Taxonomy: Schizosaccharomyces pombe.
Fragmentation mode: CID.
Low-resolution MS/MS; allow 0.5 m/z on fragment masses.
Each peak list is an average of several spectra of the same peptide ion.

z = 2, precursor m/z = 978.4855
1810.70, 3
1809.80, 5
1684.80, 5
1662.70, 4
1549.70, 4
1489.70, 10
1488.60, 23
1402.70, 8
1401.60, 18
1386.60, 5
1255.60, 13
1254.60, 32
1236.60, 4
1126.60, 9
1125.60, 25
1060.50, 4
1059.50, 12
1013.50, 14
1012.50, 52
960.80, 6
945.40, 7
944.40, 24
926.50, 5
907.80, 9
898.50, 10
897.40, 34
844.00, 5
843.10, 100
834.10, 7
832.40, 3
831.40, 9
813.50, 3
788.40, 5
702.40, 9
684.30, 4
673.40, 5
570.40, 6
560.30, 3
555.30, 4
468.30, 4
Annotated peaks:
843.10 y14++
1012.50 y8
897.40 y7
1254.60 y10
1125.60 y9
944.40 b9
1488.60 y12
1401.60 y11
1013.50 y8 iso1
1255.60 y10 iso1
1059.50 b10
1489.70 y12 iso1
898.50 y7 iso1
1126.60 y9 iso1
907.80 y15++
831.40 b8
702.40 b7
1402.70 y11 iso1
945.40 b9 iso1
834.10 y14-H2O++
570.40 y4
1386.60 b13
926.50 b9-H2O
1684.80 y14
1809.80 b16
1662.70 b15
1236.60 y10-H2O
468.30 b5
1060.50 b10 iso1
555.30 b6
1549.70 b14
684.30 b7-H2O
1810.70 b16 iso1
832.40 b8 iso1
813.50 b8-H2O
First choice: AAEPVSFEIDPTEYLFK (confidence 99%)
Protein match: Putative coatomer subunit alpha (SPBPJ4664.04, Q96WV5)
Protein positions: 591-607